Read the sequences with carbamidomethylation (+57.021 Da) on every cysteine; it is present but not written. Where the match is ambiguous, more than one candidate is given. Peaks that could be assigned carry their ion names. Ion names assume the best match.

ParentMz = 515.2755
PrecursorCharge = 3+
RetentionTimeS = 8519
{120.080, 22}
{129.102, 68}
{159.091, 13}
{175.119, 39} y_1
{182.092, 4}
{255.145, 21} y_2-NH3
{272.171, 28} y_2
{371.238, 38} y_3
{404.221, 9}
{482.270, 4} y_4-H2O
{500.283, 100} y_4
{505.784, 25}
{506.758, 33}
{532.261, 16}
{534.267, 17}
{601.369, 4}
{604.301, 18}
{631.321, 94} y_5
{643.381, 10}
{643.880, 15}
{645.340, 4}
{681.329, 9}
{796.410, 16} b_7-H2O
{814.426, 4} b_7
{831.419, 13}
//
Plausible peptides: {"EELKLSNVMEVPR": "99%"}
Bonds covered: 6 of 12; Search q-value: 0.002; Protein's organism: Pseudomonas putida; Precursor neutral mass: 1542.805 Da; Order not shown by the fragments: E1-N7

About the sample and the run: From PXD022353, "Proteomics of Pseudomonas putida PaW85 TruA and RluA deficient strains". The biological source of the sample is Pseudomonas putida KT2440. The sample: strain: PaW85 (KT2440 isogenic); material: whole cells; genotype: rluA deletion; medium: M9 glucose + casamino acids; time: mid-log phase. Peptides were generated by digestion with trypsin. The spectra were recorded on LTQ Orbitrap XL.